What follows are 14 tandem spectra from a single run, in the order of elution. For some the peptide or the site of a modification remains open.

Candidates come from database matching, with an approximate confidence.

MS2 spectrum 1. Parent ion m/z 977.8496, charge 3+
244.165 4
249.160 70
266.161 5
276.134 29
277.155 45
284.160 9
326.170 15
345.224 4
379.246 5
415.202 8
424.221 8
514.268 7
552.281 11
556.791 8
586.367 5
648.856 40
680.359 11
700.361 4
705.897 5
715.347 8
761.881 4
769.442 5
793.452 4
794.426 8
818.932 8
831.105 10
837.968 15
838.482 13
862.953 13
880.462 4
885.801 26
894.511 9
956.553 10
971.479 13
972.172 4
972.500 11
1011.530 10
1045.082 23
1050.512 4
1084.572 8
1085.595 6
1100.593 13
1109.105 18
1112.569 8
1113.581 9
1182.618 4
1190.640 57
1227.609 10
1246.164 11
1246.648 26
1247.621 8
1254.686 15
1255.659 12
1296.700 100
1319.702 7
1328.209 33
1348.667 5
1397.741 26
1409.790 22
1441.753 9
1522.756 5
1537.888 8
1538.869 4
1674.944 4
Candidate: YIFQYQSDVIHKIPNEANK(cam)QIGLR 70%
Assignments: a2+ (249.160), int HK (266.161), int FQ (276.134), b2+ (277.155), y3+ (345.224), int IHK (379.246), b3+ (424.221), b4+ (552.281), y5+ (586.367), y11++ (648.856), b5+ (715.347), b12++ (761.881), y13++ (769.442), y14++ (837.968), y22+++ (885.801), y15++ (894.511), y8+ (956.553), p-NH3+++ (972.172), p-NH3+++ iso1 (972.500), y18++ (1045.082), y9+ (1085.595), y19-NH3++ (1100.593), y19++ (1109.105), y10-NH3+ (1182.618), y20++ (1190.640), y21-NH3++ (1246.164), y21++ (1254.686), y11+ (1296.700), y22-NH3++ (1319.702), y22++ (1328.209), y12+ (1409.790), b12+ (1522.756), y13+ (1537.888), y14+ (1674.944)

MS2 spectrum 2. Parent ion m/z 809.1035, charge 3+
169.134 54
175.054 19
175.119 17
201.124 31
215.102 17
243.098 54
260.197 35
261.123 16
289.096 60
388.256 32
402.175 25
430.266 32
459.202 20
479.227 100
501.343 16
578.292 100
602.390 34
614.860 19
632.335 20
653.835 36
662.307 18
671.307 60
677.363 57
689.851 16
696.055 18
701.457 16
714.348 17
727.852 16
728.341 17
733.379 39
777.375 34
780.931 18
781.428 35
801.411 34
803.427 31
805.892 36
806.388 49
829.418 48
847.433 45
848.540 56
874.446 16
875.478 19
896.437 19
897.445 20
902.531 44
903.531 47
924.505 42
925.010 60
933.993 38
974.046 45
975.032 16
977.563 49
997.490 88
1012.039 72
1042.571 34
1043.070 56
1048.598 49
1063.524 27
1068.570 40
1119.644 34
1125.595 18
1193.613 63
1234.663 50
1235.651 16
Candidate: (+26)-SEVHVVSTPTKDAAEFVTIQLK 85%
Assignments: int VT (201.124), a2+ (215.102), b2+ (243.098), y2+ (260.197), y3+ (388.256), b4+ (479.227), y4+ (501.343), b5+ (578.292), y5+ (602.390), b12++ (653.835), b6+ (677.363), y6+ (701.457), y14++ (780.931), p-NH3+++ (803.427), b8-H2O+ (847.433), y7+ (848.540), y17++ (924.505), y17++ iso1 (925.010), y18++ (974.046), y8+ (977.563), y19++ (1042.571), y19++ iso1 (1043.070), y9+ (1048.598), b10+ (1063.524), y10+ (1119.644), y11+ (1234.663)

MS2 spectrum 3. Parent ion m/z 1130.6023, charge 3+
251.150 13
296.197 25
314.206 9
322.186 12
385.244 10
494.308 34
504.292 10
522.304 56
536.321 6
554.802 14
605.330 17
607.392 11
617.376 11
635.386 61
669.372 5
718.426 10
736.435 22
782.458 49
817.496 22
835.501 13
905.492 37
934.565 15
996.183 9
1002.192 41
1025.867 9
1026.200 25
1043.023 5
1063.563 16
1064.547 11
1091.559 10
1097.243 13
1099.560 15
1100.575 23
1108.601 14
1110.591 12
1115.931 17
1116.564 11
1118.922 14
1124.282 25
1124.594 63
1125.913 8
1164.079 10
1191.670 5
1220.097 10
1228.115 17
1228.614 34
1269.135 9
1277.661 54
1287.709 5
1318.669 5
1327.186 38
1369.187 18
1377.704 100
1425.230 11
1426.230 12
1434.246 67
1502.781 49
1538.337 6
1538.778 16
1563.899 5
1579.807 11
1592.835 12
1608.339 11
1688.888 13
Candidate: VTLAHLTVVQELC(cam)DMDLLK(cm)TPEHFPIRR 30%
Assignments: b3-H2O+ (296.197), b3+ (314.206), int LAH (322.186), b4+ (385.244), a5+ (494.308), b5-H2O+ (504.292), b5+ (522.304), a6+ (607.392), b6-H2O+ (617.376), b6+ (635.386), b7-H2O+ (718.426), b7+ (736.435), b8-H2O+ (817.496), b8+ (835.501), b9+ (934.565), y17-NH3++ (1091.559), b19-H2O++ (1110.591), p-H2O+++ (1124.594), b11+ (1191.670), y19-NH3++ (1220.097), y19++ (1228.614), y20-H2O++ (1269.135), b12-NH3+ (1287.709), y21-H2O++ (1318.669), y22-H2O++ (1369.187), b24++ (1425.230), y23-NH3++ (1426.230), y25++ (1538.778), b14+ (1579.807), b27++ (1608.339)

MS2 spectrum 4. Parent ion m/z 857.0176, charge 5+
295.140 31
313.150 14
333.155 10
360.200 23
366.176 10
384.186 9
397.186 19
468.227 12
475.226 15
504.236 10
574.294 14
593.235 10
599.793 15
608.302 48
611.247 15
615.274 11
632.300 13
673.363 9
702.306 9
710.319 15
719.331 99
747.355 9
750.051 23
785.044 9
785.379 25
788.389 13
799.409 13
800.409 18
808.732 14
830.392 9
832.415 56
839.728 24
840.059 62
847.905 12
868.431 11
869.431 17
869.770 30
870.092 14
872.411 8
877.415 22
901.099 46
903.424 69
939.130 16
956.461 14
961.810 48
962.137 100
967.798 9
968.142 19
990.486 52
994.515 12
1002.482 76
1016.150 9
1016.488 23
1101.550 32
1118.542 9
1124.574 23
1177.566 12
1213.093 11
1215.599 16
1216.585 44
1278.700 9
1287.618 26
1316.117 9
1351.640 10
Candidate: NYPMHLDNSSFLGLDRHDLQYLAISYPQSAISQNNEK with an M+2 precursor 60%; alternatively N(deam)YPMHLDNSSFLGLDRHDLQYLAISYPQSAISQNNEK with an M+1 precursor 15%; alternatively NYPMHLDNSSFLGLDRHDLQ(deam)YLAISYPQSAISQNNEK with an M+1 precursor 10%; alternatively NYPMHLDN(deam)SSFLGLDRHDLQYLAISYPQSAISQNNEK with an M+1 precursor 5%
Deamidation and a 13C precursor both add about 1 Da.
Assignments under the best match: int PQS-H2O (295.140), int PQS (313.150), int HLD (366.176), int PQSA (384.186), y4+ (504.236), y11-NH3++ (599.793), y11++ (608.302), y5-NH3+ (615.274), y5+ (632.300), y6-NH3+ (702.306), b12++ (710.319), y6+ (719.331), b20+++ (785.379), y7+ (832.415), b21+++ (839.728), b21+++ iso1 (840.059), b22+++ (877.415), b23+++ (901.099), b25+++ (967.798), y9+ (990.486), y10+ (1118.542), b20++ (1177.566), y11+ (1215.599), b32+++ (1216.585)

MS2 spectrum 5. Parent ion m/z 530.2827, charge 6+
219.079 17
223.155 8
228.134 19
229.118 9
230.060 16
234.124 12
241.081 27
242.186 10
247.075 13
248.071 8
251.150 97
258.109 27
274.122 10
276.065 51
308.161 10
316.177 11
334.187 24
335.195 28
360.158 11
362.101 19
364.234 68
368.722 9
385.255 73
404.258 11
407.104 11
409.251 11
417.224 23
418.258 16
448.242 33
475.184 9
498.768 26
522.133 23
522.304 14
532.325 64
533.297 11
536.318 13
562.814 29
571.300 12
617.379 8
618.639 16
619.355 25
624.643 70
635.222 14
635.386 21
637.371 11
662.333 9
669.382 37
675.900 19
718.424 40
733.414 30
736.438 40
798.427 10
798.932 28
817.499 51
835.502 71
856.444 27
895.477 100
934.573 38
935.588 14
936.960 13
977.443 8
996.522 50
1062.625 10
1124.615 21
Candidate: VTLAHLTVVQELC(cam)DMDLLKTPEHFPIR with an M+1 precursor 98%
Assignments: int DM-CO (219.079), int HL-CO (223.155), int VQ (228.134), int DL (229.118), int LK (242.186), int DM (247.075), int C(cam)D-CO (248.071), int HL (251.150), int QE (258.109), int LC(cam) (274.122), int C(cam)D (276.065), y5++ (335.195), int MDL (360.158), int DMD (362.101), b7++ (368.722), y3+ (385.255), int C(cam)DM (407.104), b8-H2O++ (409.251), b8++ (418.258), y7++ (448.242), int DMDL (475.184), y8++ (498.768), int C(cam)DMD (522.133), b5+ (522.304), y4+ (532.325), y9++ (562.814), y14+++ (571.300), b6-H2O+ (617.379), y10++ (619.355), y15+++ (624.643), b6+ (635.386), y16+++ (662.333), y5+ (669.382), y11++ (675.900), b7-H2O+ (718.424), y12++ (733.414), b7+ (736.438), y6+ (798.427), y13++ (798.932), b8-H2O+ (817.499), b8+ (835.502), y14++ (856.444), y7+ (895.477), b9+ (934.573), y8+ (996.522), b10+ (1062.625), y9+ (1124.615)

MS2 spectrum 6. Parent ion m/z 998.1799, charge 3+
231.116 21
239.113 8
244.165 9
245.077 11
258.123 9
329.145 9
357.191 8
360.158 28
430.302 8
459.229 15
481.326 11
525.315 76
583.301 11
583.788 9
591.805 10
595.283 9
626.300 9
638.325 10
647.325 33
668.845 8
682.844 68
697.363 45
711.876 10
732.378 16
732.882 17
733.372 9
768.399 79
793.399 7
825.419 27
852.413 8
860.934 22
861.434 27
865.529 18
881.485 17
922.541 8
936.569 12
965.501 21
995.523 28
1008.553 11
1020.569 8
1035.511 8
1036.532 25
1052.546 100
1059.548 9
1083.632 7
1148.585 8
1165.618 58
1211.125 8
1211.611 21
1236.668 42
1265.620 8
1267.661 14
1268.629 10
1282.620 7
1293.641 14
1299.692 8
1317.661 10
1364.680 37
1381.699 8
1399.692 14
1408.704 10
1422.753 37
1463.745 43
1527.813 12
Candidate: MVEVLAEEAH(cam)VVTPMSEFAGQIHAIVK 50%; alternatively MVEVLAE(cam)EAHVVTPMSEFAGQIHAIVK 10%; alternatively MVEVLAEE(cam)AHVVTPMSEFAGQIHAIVK 10%
These differ only in where the modification sits.
Assignments under the best match: b2+ (231.116), b3+ (360.158), y4+ (430.302), b4+ (459.229), b10++ (583.788), b12++ (682.844), b13++ (733.372), y8+ (865.529), y9+ (936.569), y10+ (1083.632), y22++ (1211.125), b11+ (1265.620), y23++ (1267.661), y12+ (1299.692), b24++ (1317.661), b12+ (1364.680), y25++ (1381.699), y26-NH3++ (1422.753), y14+ (1527.813)

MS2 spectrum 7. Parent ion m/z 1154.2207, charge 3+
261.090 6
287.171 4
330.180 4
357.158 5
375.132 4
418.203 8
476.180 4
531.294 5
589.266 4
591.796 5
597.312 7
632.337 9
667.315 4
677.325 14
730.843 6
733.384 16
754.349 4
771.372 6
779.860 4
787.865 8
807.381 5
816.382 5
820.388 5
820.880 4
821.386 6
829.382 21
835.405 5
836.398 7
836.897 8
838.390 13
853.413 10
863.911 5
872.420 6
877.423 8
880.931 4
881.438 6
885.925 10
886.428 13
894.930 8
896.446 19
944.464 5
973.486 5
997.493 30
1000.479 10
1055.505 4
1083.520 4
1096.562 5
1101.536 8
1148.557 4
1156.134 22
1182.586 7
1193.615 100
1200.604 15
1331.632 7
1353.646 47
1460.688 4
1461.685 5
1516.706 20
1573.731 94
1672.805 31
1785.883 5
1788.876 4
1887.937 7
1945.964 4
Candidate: (cam)-TKHENSVFTVMENTLVGYC(cam)PVTYTTLNER 45%; alternatively TK(cam)HENSVFTVMENTLVGYC(cam)PVTYTTLNER 20%; alternatively TKH(cam)ENSVFTVMENTLVGYC(cam)PVTYTTLNER 5%
These differ only in where the modification sits.
Assignments under the best match: int ME (261.090), b2+ (287.171), int C(cam)PV (357.158), int MEN (375.132), y3+ (418.203), int MENT (476.180), y4+ (531.294), b10-H2O++ (591.796), y10++ (597.312), y5+ (632.337), b5+ (667.315), y11++ (677.325), b12++ (730.843), y6+ (733.384), b6+ (754.349), b13++ (787.865), b14-H2O++ (829.382), b7-H2O+ (835.405), b7-NH3+ (836.398), y14++ (836.897), b14++ (838.390), b7+ (853.413), b15-H2O++ (885.925), b15-NH3++ (886.428), b15++ (894.930), y7+ (896.446), b16++ (944.464), y8+ (997.493), b8+ (1000.479), b9-H2O+ (1083.520), y9+ (1096.562), b9+ (1101.536), p-NH3+++ (1148.557), b10-H2O+ (1182.586), y10+ (1193.615), b10+ (1200.604), b11+ (1331.632), y11+ (1353.646), b12+ (1460.688), b12+ iso1 (1461.685), y12+ (1516.706), y13+ (1573.731), y14+ (1672.805), y15+ (1785.883), b15+ (1788.876), b16+ (1887.937)

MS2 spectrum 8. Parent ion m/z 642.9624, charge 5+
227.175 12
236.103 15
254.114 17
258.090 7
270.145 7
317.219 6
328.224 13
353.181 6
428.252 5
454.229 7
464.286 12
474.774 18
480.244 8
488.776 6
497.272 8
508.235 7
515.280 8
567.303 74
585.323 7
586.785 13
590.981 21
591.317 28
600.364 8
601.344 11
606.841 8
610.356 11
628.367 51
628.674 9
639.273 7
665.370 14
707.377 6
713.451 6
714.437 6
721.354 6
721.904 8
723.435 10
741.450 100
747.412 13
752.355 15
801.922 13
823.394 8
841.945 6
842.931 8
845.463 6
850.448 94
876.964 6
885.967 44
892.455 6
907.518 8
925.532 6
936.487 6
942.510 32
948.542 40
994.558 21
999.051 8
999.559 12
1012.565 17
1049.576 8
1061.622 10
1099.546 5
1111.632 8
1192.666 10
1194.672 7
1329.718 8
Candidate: KGELSILPSSVTLLAPC(cam)LHMLPHLHFGLK with an M+2 precursor 99%
Assignments: int IL (227.175), int PC(cam) (258.090), y3+ (317.219), int TLL (328.224), b4+ (428.252), y4+ (464.286), y8++ (474.774), b5-H2O+ (497.272), int PC(cam)LH (508.235), b5+ (515.280), y14+++ (567.303), int PSSVTL (585.323), y15+++ (590.981), y15+++ iso1 (591.317), y5+ (601.344), b12++ (606.841), b6-H2O+ (610.356), b6+ (628.367), y16+++ (628.674), int PC(cam)LHM (639.273), y11++ (665.370), a7+ (713.451), y6+ (714.437), y12++ (721.904), b7-H2O+ (723.435), b7+ (741.450), int PC(cam)LHML (752.355), y13++ (801.922), y14-NH3++ (841.945), y14++ (850.448), y15++ (885.967), b9-H2O+ (907.518), b9+ (925.532), y16++ (942.510), y8+ (948.542), b10-H2O+ (994.558), y17++ (999.051), y17++ iso1 (999.559), b10+ (1012.565), y18++ (1049.576), y9+ (1061.622), b11+ (1111.632), y10+ (1192.666), b12-H2O+ (1194.672), y11+ (1329.718)

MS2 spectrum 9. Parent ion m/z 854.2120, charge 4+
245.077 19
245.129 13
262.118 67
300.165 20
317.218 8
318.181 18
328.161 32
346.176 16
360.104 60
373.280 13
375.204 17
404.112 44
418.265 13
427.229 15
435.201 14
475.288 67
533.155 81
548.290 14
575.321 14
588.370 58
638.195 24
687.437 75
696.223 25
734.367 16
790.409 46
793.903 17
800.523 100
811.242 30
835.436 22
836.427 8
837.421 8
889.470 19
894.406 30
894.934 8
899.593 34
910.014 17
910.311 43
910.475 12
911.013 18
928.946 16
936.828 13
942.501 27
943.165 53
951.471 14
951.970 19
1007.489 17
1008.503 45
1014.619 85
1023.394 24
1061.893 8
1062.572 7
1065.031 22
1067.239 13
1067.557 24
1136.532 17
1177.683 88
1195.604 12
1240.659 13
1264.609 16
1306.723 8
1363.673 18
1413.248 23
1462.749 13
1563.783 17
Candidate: TLFNIPFTPKVTLAH(cam)LTVVQELC(cam)DMDLLK 20%; alternatively TLFNIPFTPK(cam)VTLAHLTVVQELC(cam)DMDLLK 15%
These differ only in where the modification sits.
Assignments under the best match: y3+ (373.280), y6+ (734.367), y7+ (894.406), y24+++ (942.501), y8+ (1007.489), y27+++ (1067.239), y9+ (1136.532), y21++ (1240.659), y10+ (1264.609), y11+ (1363.673), y24++ (1413.248), y12+ (1462.749), y13+ (1563.783)

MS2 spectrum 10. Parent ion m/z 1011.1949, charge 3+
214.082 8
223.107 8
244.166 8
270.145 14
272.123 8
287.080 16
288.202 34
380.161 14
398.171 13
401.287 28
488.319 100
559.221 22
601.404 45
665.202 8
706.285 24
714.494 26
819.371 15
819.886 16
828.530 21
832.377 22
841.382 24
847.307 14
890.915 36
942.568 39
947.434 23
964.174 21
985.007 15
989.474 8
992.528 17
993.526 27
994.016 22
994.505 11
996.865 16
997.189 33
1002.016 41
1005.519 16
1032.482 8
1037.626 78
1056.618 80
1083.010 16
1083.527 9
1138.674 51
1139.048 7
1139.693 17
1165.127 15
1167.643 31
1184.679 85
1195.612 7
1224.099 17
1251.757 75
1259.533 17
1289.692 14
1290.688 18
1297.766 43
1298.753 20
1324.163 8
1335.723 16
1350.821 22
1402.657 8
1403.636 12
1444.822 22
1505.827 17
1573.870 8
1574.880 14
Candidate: no confident match

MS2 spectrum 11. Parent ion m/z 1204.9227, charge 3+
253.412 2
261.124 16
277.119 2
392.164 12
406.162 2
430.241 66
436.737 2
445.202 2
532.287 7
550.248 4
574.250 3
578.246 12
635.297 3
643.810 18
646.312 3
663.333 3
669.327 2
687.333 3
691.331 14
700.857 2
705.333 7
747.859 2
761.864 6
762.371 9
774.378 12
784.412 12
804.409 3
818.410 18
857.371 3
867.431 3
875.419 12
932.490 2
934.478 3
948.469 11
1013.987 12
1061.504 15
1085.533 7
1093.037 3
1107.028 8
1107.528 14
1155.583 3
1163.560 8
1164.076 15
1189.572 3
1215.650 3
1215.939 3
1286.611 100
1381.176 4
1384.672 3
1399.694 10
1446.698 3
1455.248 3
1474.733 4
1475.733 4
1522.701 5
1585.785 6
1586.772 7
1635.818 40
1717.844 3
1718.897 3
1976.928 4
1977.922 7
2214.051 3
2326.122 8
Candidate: SVFEELFPGHHELIPYMWLPQWTGATDPSAR with an M+1 precursor 90%
Assignments: int PY (261.124), int FE (277.119), int PYM (392.164), int FEE (406.162), y4+ (430.241), b4-H2O+ (445.202), b5-H2O+ (574.250), int PYMW (578.246), y12-NH3++ (635.297), y12++ (643.810), y6+ (646.312), b6-H2O+ (687.333), int PYMWL (691.331), b6+ (705.333), b13++ (761.864), b13++ iso1 (762.371), y8+ (774.378), b14++ (818.410), y9+ (875.419), b16++ (948.469), b17++ (1013.987), y10+ (1061.504), y19-H2O++ (1093.037), b18++ (1107.028), b18++ iso1 (1107.528), b19++ (1163.560), y11+ (1189.572), y12+ (1286.611), y13+ (1399.694), b25-H2O++ (1474.733), y14+ (1585.785), b14+ (1635.818), y17+ (1976.928), y17+ iso1 (1977.922), b19+ (2326.122)

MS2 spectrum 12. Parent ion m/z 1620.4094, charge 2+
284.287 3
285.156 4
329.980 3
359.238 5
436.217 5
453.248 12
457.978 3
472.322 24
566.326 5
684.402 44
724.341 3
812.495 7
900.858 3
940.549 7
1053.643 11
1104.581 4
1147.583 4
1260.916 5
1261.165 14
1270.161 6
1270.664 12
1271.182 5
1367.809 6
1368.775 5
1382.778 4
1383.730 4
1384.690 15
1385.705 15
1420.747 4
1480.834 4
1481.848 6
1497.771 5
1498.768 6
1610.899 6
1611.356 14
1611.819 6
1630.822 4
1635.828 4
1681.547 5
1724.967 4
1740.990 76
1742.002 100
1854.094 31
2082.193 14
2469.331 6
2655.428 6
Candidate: GQVLSVSVEEENIIPYITN(deam)VLQKPDLALR with an M+1 precursor 60%; alternatively GQVLSVSVEEENIIPYITNVLQKPDLALR with an M+2 precursor 30%
Deamidation and a 13C precursor both add about 1 Da.
Assignments under the best match: b3+ (285.156), y3+ (359.238), y4+ (472.322), b6-H2O+ (566.326), y6+ (684.402), y7+ (812.495), y8+ (940.549), y9+ (1053.643), y12+ (1368.775), b13+ (1384.690), b13+ iso1 (1385.705), y13+ (1481.848), b14+ (1497.771), b14+ iso1 (1498.768), p-H2O++ (1610.899), p-NH3++ (1611.356), y15-NH3+ (1724.967), y15+ (1742.002), y18+ (2082.193), y21+ (2469.331), y23+ (2655.428)

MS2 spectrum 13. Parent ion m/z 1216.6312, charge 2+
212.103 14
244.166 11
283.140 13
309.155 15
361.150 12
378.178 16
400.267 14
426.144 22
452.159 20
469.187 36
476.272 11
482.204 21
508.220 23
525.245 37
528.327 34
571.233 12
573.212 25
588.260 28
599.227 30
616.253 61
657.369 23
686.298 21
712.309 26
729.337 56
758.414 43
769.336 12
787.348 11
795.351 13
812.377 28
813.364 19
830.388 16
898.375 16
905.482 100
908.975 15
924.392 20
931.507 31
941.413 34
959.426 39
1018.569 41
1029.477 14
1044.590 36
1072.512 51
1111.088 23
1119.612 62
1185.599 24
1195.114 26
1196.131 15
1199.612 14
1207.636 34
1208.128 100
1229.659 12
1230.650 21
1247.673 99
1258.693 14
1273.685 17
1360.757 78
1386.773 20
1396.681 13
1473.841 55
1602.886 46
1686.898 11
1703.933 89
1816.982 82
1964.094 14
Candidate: (+26)-QGPC(cam)FLTELIQTIFTEQRPK 90%
Assignments: b2+ (212.103), y2+ (244.166), b3+ (309.155), y3+ (400.267), b4-NH3+ (452.159), b4+ (469.187), y4+ (528.327), a5+ (588.260), b5-NH3+ (599.227), b5+ (616.253), y5+ (657.369), b6-NH3+ (712.309), b6+ (729.337), y6+ (758.414), b7-H2O+ (812.377), b7-NH3+ (813.364), b7+ (830.388), y7+ (905.482), b8-H2O+ (941.413), b8+ (959.426), y8+ (1018.569), b9+ (1072.512), y18++ (1111.088), y9+ (1119.612), b10+ (1185.599), p-H2O++ (1207.636), p-NH3++ (1208.128), y10-H2O+ (1229.659), y10-NH3+ (1230.650), y10+ (1247.673), y11+ (1360.757), b12-H2O+ (1396.681), y12+ (1473.841), y13+ (1602.886), y14-NH3+ (1686.898), y14+ (1703.933), y16+ (1964.094)

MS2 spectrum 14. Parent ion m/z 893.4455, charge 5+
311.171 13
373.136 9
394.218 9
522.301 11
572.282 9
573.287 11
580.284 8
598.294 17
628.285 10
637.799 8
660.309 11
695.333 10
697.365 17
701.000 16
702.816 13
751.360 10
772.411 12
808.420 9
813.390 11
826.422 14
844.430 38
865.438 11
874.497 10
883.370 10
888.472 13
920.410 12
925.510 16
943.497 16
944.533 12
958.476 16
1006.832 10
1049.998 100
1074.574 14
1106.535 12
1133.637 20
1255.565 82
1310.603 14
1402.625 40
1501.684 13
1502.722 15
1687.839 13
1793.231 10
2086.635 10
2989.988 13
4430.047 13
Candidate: GTTAELSALVVQYVNFADQELLPAAATWVFPTYGMMQYHK with an M+2 precursor 55%
Assignments: int PAAA (311.171), int DQE (373.136), b6+ (573.287), int PAAATW (598.294), y10++ (628.285), b7+ (660.309), y12++ (751.360), b9-H2O+ (826.422), b9+ (844.430), b10-H2O+ (925.510), b10+ (943.497), y18++ (1049.998), y19++ (1106.535), y10+ (1255.565), y11+ (1402.625), y12+ (1501.684)

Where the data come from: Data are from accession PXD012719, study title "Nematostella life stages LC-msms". The analysed material came from Nematostella vectensis. The proteins underwent trypsin digestion. Instrument: Q Exactive; fragmentation: HCD.